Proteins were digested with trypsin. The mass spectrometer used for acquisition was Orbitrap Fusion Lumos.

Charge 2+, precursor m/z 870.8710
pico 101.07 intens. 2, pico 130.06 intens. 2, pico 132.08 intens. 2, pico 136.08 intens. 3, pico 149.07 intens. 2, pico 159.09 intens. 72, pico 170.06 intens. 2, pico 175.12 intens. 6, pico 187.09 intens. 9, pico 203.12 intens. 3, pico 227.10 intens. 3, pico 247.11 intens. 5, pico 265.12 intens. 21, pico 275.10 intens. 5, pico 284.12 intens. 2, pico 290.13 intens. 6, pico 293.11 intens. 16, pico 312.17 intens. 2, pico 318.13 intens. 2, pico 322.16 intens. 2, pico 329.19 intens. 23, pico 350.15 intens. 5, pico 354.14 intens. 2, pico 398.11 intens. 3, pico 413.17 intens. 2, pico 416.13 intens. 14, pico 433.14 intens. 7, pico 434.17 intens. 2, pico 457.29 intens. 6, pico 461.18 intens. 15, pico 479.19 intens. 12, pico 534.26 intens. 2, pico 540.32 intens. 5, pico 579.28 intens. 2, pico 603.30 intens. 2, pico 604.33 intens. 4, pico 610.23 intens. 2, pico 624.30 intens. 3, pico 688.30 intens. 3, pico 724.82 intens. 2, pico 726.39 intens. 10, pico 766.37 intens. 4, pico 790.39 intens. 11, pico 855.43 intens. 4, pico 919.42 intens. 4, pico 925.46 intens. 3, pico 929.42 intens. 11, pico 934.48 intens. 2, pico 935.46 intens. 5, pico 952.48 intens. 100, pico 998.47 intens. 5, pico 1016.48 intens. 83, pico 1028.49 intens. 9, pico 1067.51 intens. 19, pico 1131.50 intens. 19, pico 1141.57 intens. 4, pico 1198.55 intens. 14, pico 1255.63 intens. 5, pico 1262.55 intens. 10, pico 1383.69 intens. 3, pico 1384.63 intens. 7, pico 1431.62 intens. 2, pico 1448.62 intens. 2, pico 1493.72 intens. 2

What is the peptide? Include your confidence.
EYWMDPEGEM[+15.9949]KPGR
How sure: 99%

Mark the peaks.
136.08 (immonium Y), 159.09 (immonium W), 175.12 (y1), 227.10 (internal-PE), 265.12 (a2), 275.10 (b2-H2O), 284.12 (internal-PEG), 290.13 (internal-WM-CO), 293.11 (b2), 318.13 (internal-WM), 322.16 (internal-YW-CO), 329.19 (y3), 350.15 (internal-YW), 413.17 (internal-PEGE), 457.29 (y4), 461.18 (b3-H2O), 479.19 (b3), 540.32 (y5-CH4SO), 604.33 (y5), 610.23 (b4), 688.30 (internal-PEGEM[+15.9949]K), 724.82 (y12++), 726.39 (y7-CH4SO), 790.39 (y7), 855.43 (y8-CH4SO), 919.42 (y8), 952.48 (y9-CH4SO), 998.47 (y9-H2O), 1016.48 (y9), 1067.51 (y10-CH4SO), 1131.50 (y10), 1198.55 (y11-CH4SO), 1262.55 (y11), 1384.63 (y12-CH4SO), 1448.62 (y12)

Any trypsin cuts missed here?
None present.

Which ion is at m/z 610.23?
The peak at m/z 610.23 is assigned to b4, which represents the first 4 residues (EYWM), charge 1+.

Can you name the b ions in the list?
b2, b3 and b4.

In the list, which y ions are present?
y1, y3, y4, y5, y7, y8, y9, y10, y11 and y12.